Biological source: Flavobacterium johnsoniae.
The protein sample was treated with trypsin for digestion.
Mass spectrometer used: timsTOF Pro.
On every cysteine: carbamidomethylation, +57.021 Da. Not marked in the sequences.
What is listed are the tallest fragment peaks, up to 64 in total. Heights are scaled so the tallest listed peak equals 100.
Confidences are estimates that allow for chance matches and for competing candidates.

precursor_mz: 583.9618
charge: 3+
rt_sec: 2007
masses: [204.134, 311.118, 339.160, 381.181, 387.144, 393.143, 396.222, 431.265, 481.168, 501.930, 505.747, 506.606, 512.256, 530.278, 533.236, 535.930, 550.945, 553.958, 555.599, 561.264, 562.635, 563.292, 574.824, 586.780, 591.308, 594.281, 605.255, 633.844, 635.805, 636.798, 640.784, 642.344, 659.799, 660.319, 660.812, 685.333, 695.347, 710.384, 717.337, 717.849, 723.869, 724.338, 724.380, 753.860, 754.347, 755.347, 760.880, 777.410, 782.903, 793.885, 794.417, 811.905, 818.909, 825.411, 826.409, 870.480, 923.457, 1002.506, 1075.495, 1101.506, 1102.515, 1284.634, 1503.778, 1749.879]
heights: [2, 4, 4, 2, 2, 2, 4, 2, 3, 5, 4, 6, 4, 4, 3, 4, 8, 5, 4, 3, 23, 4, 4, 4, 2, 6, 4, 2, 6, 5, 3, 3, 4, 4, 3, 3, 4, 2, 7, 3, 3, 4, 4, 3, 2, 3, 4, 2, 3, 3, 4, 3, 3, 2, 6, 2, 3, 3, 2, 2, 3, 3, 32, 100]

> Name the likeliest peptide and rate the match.
VM(ox)GYHRPVESFNIGK
Probability: 99%
Competing matches: none found

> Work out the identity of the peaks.
y2 = 204.13 | y4 = 431.27 | y7 = 794.42 | y11²⁺ = 642.34 | y12²⁺ = 723.87 | y13 = 1503.78 | y13³⁺ = 501.93 | y14³⁺ = 550.95 | b10²⁺ = 586.78 | b11²⁺ = 660.32 | b12²⁺ = 717.34 | y11-NH3²⁺ = 633.84 | b14-NH3²⁺ = 793.89 | precursor-CH4SO³⁺ = 562.64 | precursor = 1749.88